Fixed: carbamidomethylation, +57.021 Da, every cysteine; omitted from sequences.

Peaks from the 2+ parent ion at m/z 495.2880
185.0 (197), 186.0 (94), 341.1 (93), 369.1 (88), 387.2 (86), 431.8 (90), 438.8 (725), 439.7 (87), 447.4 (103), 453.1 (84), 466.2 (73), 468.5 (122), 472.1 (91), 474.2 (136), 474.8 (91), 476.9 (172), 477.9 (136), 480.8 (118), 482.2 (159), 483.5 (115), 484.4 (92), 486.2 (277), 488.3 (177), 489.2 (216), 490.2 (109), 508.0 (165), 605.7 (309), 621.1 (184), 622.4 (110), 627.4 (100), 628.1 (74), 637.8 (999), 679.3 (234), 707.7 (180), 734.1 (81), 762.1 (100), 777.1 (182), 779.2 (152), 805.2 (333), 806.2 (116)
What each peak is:
508.0 y4+
621.1 y5+ +L
734.1 y6+ +L
805.2 y7+ +A
438.8 y8++ +A
185.0 b2+ +LA
369.1 b4+ +AL
482.2 b5+ +L
341.1 a4+
486.2 p-H2O++
806.2 y7+ 13C
Peptide: LAALLMETK
Conf.: 99%
Mods: none | Theoretical neutral mass: 988.5627 Da | Error: -1.3 ppm | Explained intensity: 34% | Bond coverage: 5 of 8 | Precursor neutral mass: 988.561 Da

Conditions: Protein digestion was performed with trypsin. How were the ions fragmented? By CID. The fragment scans are low resolution (about ±0.5 m/z).